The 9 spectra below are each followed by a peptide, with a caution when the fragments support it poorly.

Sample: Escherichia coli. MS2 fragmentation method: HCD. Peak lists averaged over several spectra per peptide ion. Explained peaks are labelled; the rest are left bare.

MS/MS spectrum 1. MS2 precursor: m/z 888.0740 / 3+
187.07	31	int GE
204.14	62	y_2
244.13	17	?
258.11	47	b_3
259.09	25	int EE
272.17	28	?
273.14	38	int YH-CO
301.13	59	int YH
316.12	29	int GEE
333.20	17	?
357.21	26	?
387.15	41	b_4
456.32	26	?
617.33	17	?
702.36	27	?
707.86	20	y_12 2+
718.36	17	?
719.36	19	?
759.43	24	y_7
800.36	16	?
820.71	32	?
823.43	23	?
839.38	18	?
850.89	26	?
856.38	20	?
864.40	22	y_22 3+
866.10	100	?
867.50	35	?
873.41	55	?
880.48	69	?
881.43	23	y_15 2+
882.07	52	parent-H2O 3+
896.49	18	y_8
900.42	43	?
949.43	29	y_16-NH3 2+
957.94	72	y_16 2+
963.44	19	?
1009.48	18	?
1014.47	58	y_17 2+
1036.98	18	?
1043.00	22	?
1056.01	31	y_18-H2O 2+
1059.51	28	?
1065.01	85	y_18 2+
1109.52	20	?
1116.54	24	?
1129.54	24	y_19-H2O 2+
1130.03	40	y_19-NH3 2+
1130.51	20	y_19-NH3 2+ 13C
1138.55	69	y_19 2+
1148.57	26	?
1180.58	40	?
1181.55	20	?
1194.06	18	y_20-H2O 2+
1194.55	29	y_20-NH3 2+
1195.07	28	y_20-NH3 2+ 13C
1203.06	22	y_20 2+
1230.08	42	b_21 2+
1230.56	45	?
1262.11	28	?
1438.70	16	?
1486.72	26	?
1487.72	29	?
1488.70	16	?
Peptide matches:
1) AGEEFTIDVTFPEEYHAENLKGK plus a potassium ion in place of a proton (+37.956 Da), site not determined	90%

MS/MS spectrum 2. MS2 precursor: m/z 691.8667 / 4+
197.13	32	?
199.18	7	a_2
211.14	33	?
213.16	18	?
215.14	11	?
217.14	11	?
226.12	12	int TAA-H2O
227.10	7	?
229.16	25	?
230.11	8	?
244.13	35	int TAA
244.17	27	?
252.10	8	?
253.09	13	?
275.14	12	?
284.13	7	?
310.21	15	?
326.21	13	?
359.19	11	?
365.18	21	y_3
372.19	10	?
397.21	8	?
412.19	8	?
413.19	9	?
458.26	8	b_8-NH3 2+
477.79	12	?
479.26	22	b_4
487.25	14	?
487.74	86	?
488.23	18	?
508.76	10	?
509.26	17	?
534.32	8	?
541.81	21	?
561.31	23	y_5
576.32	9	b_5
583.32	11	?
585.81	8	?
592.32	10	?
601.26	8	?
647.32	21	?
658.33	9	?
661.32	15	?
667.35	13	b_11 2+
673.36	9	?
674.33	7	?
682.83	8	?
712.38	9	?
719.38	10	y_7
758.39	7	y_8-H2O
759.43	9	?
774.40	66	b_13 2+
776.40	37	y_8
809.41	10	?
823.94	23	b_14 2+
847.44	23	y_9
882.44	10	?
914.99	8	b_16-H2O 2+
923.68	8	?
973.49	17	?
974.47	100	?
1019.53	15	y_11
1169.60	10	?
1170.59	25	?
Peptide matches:
1) IIHDPRLSWNTVDVVTAAGGTPVMSK	90%

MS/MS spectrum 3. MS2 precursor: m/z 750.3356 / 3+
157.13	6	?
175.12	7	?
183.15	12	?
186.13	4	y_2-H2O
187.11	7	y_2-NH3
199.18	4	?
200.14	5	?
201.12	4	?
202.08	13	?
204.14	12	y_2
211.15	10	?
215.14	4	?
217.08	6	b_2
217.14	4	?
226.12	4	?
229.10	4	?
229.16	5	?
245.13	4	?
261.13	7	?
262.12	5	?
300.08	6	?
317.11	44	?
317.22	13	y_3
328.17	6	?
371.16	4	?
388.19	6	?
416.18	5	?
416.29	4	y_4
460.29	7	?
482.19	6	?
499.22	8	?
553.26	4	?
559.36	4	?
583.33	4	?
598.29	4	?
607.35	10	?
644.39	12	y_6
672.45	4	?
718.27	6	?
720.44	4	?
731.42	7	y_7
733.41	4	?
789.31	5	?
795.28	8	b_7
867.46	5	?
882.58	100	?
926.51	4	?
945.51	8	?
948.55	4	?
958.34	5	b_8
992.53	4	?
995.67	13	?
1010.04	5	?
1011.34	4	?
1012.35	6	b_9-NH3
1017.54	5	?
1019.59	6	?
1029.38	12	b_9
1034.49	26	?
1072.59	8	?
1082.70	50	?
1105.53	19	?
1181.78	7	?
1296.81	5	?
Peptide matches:
1) TDFNSDDYAIACCVSPMVIGK	90%

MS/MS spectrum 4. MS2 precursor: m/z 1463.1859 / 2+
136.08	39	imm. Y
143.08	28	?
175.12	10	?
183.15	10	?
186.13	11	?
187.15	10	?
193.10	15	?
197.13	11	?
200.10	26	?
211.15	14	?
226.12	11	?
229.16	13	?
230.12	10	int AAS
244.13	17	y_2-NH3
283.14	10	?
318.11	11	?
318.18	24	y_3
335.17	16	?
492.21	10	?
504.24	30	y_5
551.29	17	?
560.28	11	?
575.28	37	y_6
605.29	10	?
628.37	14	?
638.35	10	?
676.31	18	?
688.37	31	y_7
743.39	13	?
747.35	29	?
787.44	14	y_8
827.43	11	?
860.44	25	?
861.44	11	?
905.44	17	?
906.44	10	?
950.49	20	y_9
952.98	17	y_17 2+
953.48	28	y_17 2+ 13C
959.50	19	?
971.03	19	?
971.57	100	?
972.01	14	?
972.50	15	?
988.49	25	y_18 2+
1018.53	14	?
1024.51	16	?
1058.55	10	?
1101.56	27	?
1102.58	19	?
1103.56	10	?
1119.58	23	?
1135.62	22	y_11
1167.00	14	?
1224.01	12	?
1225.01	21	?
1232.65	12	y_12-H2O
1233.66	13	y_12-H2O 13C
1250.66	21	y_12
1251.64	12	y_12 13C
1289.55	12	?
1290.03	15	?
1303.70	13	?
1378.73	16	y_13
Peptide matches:
1) DITLAM(ox)DCAASEFYKDGKYVLAGEGNK	90%

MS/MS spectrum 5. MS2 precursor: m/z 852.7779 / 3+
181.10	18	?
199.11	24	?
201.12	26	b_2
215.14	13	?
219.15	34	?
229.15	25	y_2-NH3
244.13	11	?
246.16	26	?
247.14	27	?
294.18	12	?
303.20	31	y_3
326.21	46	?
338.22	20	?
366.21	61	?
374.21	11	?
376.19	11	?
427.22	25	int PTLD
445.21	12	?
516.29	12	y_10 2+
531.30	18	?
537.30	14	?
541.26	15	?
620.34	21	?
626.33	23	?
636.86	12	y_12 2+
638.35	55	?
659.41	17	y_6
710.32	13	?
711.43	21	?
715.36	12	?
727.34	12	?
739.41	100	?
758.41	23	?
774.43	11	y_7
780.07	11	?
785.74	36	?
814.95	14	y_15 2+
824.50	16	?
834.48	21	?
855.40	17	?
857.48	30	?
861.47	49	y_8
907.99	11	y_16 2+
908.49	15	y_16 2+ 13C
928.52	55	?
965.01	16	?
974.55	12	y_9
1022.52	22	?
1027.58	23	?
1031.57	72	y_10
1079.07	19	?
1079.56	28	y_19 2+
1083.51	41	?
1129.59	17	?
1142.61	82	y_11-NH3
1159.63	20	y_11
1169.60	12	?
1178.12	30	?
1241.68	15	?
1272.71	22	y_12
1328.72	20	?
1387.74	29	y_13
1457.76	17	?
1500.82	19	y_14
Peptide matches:
1) TVPTLDN(deam)WQLDLQGISDKLDGVK	80%
2) TVPTLDNWQ(deam)LDLQGISDKLDGVK	20%

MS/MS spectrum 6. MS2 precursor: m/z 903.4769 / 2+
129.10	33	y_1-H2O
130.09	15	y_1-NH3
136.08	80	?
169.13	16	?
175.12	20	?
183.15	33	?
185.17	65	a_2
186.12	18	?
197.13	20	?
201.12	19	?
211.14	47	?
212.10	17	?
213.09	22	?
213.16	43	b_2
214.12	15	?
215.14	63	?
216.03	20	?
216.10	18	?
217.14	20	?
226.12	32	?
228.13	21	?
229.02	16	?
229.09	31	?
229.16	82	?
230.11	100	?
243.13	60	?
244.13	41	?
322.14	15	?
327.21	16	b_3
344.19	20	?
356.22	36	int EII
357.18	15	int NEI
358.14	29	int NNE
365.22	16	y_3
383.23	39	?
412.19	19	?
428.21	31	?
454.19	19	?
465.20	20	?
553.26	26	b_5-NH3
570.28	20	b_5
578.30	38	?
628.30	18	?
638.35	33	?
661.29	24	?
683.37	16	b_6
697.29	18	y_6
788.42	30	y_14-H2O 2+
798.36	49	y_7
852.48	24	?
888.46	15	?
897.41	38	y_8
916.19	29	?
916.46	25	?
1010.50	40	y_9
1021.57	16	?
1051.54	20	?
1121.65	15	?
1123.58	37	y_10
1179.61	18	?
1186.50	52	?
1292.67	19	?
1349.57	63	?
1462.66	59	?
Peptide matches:
1) VLNNEIILVTC(cam)GS(fo)AFK	95%

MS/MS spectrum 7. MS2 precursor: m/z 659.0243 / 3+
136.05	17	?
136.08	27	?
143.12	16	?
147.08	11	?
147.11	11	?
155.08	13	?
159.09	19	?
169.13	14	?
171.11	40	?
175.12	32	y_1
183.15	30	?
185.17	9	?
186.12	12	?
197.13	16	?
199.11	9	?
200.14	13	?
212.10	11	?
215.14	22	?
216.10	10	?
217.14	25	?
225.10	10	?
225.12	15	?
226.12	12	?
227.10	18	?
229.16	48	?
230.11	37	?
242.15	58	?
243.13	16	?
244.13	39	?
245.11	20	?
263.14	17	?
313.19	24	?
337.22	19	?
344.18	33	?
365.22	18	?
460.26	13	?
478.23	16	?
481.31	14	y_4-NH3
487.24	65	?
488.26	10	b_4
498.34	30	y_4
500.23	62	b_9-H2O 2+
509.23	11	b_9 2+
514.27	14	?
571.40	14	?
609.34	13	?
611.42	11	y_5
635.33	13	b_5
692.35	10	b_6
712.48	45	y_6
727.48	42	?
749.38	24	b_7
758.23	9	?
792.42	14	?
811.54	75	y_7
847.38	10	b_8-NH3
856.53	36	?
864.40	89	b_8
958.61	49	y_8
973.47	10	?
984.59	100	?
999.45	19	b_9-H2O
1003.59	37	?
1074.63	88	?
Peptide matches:
1) RMLSFGGDH(ox)FVTLPLLR	99%

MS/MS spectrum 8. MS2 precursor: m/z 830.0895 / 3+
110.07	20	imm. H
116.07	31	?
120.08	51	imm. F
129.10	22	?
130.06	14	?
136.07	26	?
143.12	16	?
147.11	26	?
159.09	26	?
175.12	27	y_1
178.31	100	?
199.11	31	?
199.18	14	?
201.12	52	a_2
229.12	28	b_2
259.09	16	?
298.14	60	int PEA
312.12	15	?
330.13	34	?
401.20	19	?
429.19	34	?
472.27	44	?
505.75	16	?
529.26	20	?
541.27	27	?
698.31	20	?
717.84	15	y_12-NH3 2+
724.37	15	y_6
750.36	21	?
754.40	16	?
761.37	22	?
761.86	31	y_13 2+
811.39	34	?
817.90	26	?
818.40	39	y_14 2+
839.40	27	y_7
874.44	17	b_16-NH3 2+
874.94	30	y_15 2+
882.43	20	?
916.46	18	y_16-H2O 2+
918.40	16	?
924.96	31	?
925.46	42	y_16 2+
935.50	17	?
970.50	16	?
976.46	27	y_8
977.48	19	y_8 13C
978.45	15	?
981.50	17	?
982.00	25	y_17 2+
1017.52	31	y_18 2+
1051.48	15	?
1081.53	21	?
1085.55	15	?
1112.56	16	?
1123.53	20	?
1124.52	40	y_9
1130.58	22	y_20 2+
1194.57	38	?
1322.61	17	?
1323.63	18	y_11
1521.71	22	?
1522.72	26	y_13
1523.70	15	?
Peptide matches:
1) VEPEALTLLAQQAF(deam)HDASFMLR	99%

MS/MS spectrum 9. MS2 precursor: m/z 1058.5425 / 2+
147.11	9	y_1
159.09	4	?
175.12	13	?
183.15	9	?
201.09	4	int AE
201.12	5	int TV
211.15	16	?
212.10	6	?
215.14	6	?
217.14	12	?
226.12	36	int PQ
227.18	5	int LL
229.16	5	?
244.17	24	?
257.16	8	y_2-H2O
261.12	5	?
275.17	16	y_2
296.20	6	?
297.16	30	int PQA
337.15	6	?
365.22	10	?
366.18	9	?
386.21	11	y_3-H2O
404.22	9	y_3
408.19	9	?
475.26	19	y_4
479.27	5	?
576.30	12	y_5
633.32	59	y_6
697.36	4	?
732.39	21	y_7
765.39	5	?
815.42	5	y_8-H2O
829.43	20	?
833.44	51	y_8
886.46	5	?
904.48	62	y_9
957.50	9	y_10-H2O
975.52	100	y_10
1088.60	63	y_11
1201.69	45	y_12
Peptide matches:
1) IC(cam)LEPQACLLAATVGTAEQK	98%